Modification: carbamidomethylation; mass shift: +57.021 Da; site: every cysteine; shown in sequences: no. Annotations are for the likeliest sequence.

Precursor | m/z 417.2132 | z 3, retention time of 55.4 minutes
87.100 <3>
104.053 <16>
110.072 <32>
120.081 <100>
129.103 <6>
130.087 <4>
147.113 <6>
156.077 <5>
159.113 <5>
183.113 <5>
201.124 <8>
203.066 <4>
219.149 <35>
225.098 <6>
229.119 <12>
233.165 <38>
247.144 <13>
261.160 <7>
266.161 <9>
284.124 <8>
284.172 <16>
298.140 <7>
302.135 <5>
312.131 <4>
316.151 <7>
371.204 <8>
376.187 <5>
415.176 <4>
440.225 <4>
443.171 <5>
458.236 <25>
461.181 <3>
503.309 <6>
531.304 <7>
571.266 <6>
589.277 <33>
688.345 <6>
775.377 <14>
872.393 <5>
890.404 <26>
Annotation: [(147.113, "y1"), (284.172, "y2"), (371.204, "y3"), (458.236, "y4"), (589.277, "y5"), (688.345, "y6"), (775.377, "y7"), (890.404, "y8"), (247.144, "b2"), (129.103, "y1-H2O"), (130.087, "y1-NH3"), (266.161, "y2-H2O"), (440.225, "y4-H2O"), (571.266, "y5-H2O"), (872.393, "y8-H2O"), (219.149, "a2"), (201.124, "internal ID-CO"), (203.066, "internal DS"), (225.098, "internal SH"), (229.119, "internal ID"), (233.165, "internal FI-CO"), (261.160, "internal FI"), (284.124, "internal DSV-H2O"), (298.140, "internal IDS-H2O"), (302.135, "internal DSV"), (312.131, "internal SSH"), (316.151, "internal IDS"), (376.187, "internal FID"), (443.171, "internal MSSH"), (104.053, "immonium M"), (110.072, "immonium H"), (120.081, "immonium F")]
Assignment: VFIDSVMSSHK (near certain)
Mods: none | Calculated mass: 1248.6173 Da | Precursor mass error: +0.4 ppm | Intensity explained: 93% | Source protein: glucuronosyltransferase (LOC127363941, A0A8P4GFE8) | Organism: Dicentrarchus labrax

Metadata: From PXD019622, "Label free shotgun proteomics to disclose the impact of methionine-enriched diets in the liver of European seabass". Source species: Dicentrarchus labrax. Sample details: material: liver; time: 85 days of feeding. Peptides were produced with trypsin as the protease. Mass spectrometer: Q Exactive.